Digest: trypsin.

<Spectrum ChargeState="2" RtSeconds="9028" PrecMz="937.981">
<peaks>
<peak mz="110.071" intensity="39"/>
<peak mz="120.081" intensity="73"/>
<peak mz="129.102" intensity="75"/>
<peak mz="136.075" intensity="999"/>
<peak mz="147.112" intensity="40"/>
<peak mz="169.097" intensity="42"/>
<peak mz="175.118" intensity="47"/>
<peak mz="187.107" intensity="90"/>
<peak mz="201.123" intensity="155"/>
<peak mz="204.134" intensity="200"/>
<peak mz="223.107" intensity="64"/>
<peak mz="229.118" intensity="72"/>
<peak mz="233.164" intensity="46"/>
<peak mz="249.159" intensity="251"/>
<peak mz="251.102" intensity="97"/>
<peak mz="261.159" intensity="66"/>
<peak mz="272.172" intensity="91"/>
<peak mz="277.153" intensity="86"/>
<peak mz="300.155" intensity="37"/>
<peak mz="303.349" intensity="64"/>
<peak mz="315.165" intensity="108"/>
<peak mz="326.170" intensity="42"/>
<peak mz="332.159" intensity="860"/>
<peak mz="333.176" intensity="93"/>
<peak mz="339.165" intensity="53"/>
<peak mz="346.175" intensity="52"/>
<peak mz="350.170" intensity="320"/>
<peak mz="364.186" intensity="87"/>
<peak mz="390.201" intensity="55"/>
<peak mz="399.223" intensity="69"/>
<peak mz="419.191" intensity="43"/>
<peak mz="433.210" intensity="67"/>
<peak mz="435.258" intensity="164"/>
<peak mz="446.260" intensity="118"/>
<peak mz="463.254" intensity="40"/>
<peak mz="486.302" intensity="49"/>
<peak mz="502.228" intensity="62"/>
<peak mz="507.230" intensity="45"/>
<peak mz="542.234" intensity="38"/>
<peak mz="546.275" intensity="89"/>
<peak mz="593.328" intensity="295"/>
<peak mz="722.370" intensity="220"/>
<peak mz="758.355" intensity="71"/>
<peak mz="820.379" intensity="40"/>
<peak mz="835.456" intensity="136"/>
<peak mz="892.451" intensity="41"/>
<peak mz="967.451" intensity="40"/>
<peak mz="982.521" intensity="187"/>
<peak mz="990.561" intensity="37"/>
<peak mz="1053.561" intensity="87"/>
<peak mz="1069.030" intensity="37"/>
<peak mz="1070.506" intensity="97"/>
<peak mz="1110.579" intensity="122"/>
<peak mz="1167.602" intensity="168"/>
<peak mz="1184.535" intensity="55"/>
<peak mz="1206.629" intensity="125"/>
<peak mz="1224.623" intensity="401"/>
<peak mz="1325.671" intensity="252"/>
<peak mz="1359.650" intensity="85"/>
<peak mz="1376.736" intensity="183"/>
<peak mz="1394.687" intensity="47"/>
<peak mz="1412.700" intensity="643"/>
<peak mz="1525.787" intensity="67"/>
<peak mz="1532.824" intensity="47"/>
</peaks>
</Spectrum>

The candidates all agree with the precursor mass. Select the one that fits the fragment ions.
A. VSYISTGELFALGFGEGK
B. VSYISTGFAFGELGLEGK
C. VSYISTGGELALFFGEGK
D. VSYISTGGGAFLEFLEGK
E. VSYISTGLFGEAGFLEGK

Selected: D, VSYISTGGGAFLEFLEGK. b and y ions matched in the spectrum: 12 for A, 12 for B, 13 for C, 18 for D and 13 for E.

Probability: 99%
Peak annotations: 147.112 is y1, 204.134 is y2, 333.176 is y3, 446.260 is y4, 593.328 is y5, 722.370 is y6, 835.456 is y7, 982.521 is y8, 1053.561 is y9, 1110.579 is y10, 1167.602 is y11, 1224.623 is y12, 1325.671 is y13, 1412.700 is y14, 1525.787 is y15, 187.107 is b2, 350.170 is b3, 463.254 is b4, 129.102 is y1-H2O, 315.165 is y3-H2O, 1394.687 is y14-H2O, 169.097 is b2-H2O, 332.159 is b3-H2O, 435.258 is a4, 201.123 is IS internal, 223.107 is SY-CO internal, 233.164 is FL-CO internal, 249.159 is YI-CO internal, 251.102 is SY internal, 261.159 is FL internal, 277.153 is YI internal, 300.155 is LEG internal, 346.175 is SYI-H2O internal, 364.186 is SYI internal, 390.201 is FLE internal, 120.081 is F immonium, 136.075 is Y immonium